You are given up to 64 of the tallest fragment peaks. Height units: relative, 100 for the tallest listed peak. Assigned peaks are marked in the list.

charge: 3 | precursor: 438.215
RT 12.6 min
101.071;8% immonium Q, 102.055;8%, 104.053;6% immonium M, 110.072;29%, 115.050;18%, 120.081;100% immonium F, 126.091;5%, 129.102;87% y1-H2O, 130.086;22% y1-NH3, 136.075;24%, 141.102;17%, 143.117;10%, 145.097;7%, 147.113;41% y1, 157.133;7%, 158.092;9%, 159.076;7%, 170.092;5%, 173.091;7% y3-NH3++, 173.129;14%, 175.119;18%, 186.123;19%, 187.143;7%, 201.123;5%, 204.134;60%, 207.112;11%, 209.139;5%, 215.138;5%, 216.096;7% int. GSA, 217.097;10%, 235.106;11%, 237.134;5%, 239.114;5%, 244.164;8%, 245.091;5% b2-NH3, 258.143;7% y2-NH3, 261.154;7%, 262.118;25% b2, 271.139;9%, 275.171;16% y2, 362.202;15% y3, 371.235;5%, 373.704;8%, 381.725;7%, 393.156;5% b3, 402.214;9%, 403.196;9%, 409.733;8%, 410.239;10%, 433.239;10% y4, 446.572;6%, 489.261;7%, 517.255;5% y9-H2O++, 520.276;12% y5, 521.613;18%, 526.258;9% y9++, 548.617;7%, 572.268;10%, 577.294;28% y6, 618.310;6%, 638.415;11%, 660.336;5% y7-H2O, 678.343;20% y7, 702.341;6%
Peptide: FNMK[GG]TGSASQK
Est. probability: 0.99
PTMs: a diglycine remnant of ubiquitin on K4
Molecular formula: C54H89N17O19S
Calculated monoisotopic mass: 1311.6241 Da
Matched intensity: 48%
Order not fixed by the main ion series: F1-N2

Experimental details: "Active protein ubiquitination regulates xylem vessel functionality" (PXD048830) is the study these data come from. Biological source: Arabidopsis thaliana. Experimental condition: material: seedling; treatment: dexamethasone (DEX); dose: 10 uM; time: 6 h; medium: Murashige and Skoog medium; extract: ubiquitin remnant (K-ε-GG) peptide immunoprecipitation. The sample was digested using trypsin. Spectra from Q Exactive Plus, fragmentation method HCD.